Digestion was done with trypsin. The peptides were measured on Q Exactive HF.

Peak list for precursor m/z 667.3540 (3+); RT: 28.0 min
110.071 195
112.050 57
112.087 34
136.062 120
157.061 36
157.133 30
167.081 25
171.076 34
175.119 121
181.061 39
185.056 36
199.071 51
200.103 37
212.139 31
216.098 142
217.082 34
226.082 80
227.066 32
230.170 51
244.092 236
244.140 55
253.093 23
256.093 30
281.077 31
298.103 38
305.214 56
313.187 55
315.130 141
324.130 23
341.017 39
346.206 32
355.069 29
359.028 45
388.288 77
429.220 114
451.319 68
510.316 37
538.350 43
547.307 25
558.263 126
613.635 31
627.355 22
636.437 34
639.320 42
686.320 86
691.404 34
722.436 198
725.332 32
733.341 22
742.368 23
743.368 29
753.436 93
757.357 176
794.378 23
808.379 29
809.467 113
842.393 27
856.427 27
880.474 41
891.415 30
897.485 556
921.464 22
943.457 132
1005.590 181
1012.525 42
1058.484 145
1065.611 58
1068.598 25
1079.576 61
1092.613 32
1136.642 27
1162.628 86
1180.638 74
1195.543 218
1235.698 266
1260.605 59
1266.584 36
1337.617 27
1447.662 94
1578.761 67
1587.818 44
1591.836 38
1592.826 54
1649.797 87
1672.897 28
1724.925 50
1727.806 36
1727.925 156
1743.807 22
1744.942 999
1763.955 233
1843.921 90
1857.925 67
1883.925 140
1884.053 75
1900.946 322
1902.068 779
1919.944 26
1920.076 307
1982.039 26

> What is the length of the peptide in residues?
A total of 12 residues.

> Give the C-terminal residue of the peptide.
K, that is, lysine.

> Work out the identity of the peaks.
451.319 -> y1+ +K(+304.21); 538.350 -> y2+ +S; 722.436 -> y4+ +PS; 809.467 -> y5+ +S; 1005.590 -> y7+ +PV; 691.404 -> b3+ +(+304.21)-TER; 346.206 -> b3++; 897.485 -> b5-H3PO4+; 547.307 -> b7-H3PO4++; 1180.638 -> b8-H3PO4+; 1260.605 -> b8-H2O+; 110.071 -> imm H; 112.087 -> imm R-NH3; 305.214 -> tag ion

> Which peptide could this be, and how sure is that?
(+304.21)-TERHS(+79.97)PVSPSSK(+304.21) (confident)

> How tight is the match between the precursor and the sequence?
We calculate m/z 667.3534, so the error is +0.8 ppm.